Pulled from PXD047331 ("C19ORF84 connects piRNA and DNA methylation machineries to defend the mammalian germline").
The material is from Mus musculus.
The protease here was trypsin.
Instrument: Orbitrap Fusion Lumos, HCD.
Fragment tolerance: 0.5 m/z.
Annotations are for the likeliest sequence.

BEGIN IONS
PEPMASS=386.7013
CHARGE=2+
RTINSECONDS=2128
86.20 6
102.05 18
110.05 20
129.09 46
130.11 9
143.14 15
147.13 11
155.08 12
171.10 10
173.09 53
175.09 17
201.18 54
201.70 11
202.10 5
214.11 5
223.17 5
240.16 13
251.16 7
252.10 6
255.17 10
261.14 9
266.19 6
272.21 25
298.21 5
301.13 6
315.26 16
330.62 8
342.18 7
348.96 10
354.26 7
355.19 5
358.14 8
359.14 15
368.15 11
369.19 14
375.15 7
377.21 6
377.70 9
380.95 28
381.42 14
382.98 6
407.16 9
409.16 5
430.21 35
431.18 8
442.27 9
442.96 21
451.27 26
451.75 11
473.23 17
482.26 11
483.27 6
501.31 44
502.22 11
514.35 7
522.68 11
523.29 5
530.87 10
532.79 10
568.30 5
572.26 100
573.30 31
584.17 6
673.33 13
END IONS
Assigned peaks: 175.09 (y1+ +R) | 359.14 (y3+ +SP) | 430.21 (y4+ +A) | 501.31 (y5+ +A) | 572.26 (y6+ +A) | 201.18 (b2+ +AE) | 173.09 (a2+) | 255.17 (y2-NH3+ or b3-NH3+) | 272.21 (y2+ or b3+) | 377.70 (prec-H2O++) | 431.18 (y4+ iso1) | 502.22 (y5+ iso1) | 573.30 (y6+ iso1)
Candidates:
1. AEAAASPR (confidence 99%)
Formula: C31H53N11O12; Calculated monoisotopic mass: 771.3875 Da; Mass error: +0.7 ppm; Backbone bonds with an ion: 5 of 7; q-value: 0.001; From protein: Coiled-coil domain-containing protein 8 homolog (Ccdc8, D3YZV8); Species: Mus musculus; Measured neutral mass: 771.388 Da; Residues the ladder does not order: A1-E2, S6-P7